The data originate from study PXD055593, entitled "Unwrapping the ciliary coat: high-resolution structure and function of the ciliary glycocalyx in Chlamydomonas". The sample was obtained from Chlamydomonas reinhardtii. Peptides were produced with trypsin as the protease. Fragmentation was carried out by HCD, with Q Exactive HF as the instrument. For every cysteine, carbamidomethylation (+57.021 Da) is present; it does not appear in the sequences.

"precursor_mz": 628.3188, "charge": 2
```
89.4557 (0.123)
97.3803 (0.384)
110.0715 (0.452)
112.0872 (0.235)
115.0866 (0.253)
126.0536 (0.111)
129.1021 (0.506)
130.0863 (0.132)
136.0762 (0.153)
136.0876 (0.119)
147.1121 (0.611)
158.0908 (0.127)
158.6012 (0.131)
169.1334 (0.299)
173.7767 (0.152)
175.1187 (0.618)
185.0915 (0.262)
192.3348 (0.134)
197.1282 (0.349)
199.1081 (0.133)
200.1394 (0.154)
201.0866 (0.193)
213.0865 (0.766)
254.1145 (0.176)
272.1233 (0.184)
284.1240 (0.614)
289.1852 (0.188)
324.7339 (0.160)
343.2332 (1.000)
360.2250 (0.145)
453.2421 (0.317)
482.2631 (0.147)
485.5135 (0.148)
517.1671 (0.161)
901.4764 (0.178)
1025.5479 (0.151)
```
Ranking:
* PDAAAQAAAEAAAK (90%)
Modified residues: none; Explained intensity: 41%; Bond coverage: 6 of 13; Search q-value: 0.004; Source protein: Uncharacterized protein (CHLRE_11g482001v5, A0A2K3D8S7); Residues: 66-79; Observed mass: 1254.623 Da
Interpreted peaks:
147.1121 → y1
289.1852 → y3
360.2250 → y4
901.4764 → y10
213.0865 → b2
284.1240 → b3
129.1021 → y1-18
130.0863 → y1-17
200.1394 → y2-18
1025.5479 → y12-18
185.0915 → a2
254.1145 → int AAE-18
272.1233 → int AAE